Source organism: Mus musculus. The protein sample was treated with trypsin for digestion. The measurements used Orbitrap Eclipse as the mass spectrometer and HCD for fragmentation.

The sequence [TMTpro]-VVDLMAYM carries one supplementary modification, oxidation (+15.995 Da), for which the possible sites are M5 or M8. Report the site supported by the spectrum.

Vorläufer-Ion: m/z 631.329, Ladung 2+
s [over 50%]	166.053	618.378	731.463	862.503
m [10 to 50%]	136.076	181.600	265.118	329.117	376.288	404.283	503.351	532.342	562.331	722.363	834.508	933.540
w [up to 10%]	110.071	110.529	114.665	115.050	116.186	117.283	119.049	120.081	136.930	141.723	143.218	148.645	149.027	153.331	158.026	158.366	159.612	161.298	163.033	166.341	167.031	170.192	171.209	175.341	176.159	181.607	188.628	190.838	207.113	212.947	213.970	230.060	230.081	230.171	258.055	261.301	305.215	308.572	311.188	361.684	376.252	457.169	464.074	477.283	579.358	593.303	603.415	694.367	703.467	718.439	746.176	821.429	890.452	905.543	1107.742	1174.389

With the modification at M8, the peptide reads [TMTpro]-VVDLMAYM[Oxidation]. Looking at y1 at 166.053, b5 at 862.503 and b6 at 933.540, the match is with M8, not with M5.

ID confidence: near certain, 99%
Fragment annotation:
136.076: imm(Y)
166.053: y1
265.118: y2-CH4SO
305.215: intact tag
329.117: y2
376.288: a1
404.283: b1
503.351: b2
618.378: b3
703.467: a4
731.463: b4
834.508: a5
862.503: b5
905.543: a6
933.540: b6